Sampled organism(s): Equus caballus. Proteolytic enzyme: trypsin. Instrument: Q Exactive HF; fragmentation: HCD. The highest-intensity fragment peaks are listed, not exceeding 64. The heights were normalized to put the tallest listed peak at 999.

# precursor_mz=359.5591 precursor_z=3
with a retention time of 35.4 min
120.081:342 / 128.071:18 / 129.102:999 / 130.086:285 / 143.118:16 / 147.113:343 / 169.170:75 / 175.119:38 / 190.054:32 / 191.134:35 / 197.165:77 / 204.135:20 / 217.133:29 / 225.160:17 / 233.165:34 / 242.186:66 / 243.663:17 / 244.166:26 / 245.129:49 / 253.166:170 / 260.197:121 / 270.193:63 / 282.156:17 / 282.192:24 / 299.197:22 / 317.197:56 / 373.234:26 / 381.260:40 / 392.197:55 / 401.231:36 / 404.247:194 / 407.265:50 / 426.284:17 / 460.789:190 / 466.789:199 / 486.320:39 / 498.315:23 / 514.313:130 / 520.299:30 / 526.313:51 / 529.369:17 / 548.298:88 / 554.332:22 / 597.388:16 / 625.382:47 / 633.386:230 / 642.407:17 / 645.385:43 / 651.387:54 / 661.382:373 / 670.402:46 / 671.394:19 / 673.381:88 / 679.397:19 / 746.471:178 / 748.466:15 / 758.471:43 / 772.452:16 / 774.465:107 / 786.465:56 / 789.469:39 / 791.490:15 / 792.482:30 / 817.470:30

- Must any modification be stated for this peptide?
  Yes, it is modified: carbamidomethylation on the N-terminus.

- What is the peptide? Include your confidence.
  [+57.0215]-VIRPFFLK (very likely)

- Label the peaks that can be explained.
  [(120.081, "imm. F"), (129.102, "a1"), (130.086, "y1-NH3"), (147.113, "y1"), (204.135, "y3^2"), (217.133, "PF-CO internal"), (242.186, "a2"), (245.129, "PF internal"), (253.166, "b4-H2O^2"), (260.197, "y2"), (270.193, "IR internal"), (392.197, "PFF internal"), (401.231, "RPF internal"), (404.247, "y6^2"), (407.265, "y3"), (426.284, "b3"), (460.789, "y7^2"), (514.313, "IRPF internal"), (548.298, "RPFF internal"), (554.332, "y4"), (642.407, "a5"), (651.387, "y5"), (670.402, "b5"), (817.470, "b6")]

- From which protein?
  Receptor expression-enhancing protein (REEP5, A0A9L0TBL2), residues 140 to 147.

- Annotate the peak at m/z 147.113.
  Peak at m/z 147.113, assigned y1: the last residue (K), charge 1+.

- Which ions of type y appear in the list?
  y1, y2, y3, y4, y5, y6 and y7.